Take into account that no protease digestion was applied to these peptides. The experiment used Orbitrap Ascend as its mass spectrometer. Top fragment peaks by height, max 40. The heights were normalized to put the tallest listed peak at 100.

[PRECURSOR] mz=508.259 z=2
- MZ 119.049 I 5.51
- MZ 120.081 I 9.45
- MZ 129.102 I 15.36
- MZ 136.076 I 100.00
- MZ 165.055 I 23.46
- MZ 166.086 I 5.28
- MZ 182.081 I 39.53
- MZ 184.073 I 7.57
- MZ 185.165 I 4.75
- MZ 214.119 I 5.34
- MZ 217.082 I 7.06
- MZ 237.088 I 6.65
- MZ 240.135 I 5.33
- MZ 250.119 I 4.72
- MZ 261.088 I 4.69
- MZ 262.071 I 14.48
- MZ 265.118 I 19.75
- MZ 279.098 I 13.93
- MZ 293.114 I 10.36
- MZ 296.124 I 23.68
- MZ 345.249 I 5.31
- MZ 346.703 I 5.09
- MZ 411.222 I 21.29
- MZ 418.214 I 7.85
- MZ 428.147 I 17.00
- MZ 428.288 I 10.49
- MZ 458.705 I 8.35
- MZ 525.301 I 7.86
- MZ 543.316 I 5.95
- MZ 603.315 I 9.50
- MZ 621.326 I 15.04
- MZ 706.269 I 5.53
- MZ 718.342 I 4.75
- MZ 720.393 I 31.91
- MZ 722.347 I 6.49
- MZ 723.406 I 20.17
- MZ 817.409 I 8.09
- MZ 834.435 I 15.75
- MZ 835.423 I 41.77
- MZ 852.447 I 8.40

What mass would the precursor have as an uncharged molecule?
The expression (m/z − 1.00728) × 2 evaluates to 1014.503 Da.

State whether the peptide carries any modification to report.
Negative.

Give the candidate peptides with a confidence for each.
YEKSIVNY (0.99)

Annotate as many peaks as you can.
y1 +Y (182.081); y2 +N (296.124); y6 (723.406); y7 +E (852.447); b2 +YE (293.114); b5 +KSI (621.326); b6 +V (720.393); b7 +N (834.435); y2-NH3 (279.098); y7-NH3 (835.423); y7-NH3^2 (418.214); b5-H2O (603.315); b7-NH3 (817.409); a2 (265.118); internal-VN (214.119); internal-KSIV (428.288); imm Y (136.076)

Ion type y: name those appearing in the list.
y1, y2, y6 and y7.

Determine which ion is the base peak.
You are looking at imm Y at m/z 136.076, which corresponds to the immonium ion of tyrosine.